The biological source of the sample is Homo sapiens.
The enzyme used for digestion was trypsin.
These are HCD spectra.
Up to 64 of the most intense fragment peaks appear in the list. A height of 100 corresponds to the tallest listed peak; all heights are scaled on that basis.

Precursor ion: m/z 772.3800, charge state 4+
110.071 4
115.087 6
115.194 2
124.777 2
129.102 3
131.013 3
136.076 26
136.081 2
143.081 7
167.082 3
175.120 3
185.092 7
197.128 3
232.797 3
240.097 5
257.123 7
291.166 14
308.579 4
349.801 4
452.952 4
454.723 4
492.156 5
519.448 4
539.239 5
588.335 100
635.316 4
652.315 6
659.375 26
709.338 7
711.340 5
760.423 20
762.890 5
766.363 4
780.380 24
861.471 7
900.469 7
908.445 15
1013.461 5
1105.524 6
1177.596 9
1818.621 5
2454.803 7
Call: AAVSHWQQQSYLDSGIHSGATTTAPSLSGK at M+1, probability 90%
Theoretical neutral mass: 3084.4901 Da; Intensity explained: 78%; Species: Homo sapiens
Matched peaks:
110.071 4 Imm-H
115.087 6 a2
115.194 2 n/a
124.777 2 n/a
129.102 3 y1-18
131.013 3 n/a
136.076 26 Imm-Y
136.081 2 n/a
143.081 7 b2
167.082 3 internal PS-18
175.120 3 n/a
185.092 7 internal PS
197.128 3 n/a
232.797 3 n/a
240.097 5 n/a
257.123 7 internal QQ
291.166 14 y3
308.579 4 n/a
349.801 4 n/a
452.952 4 n/a
454.723 4 b8^2
492.156 5 n/a
519.448 4 n/a
539.239 5 internal SHWQ
588.335 100 y6
635.316 4 n/a
652.315 6 b6
659.375 26 y7
709.338 7 n/a
711.340 5 n/a
760.423 20 y8
762.890 5 n/a
766.363 4 n/a
780.380 24 b7
861.471 7 y9
900.469 7 y19^2
908.445 15 b8
1013.461 5 n/a
1105.524 6 b10-18
1177.596 9 y13
1818.621 5 n/a
2454.803 7 n/a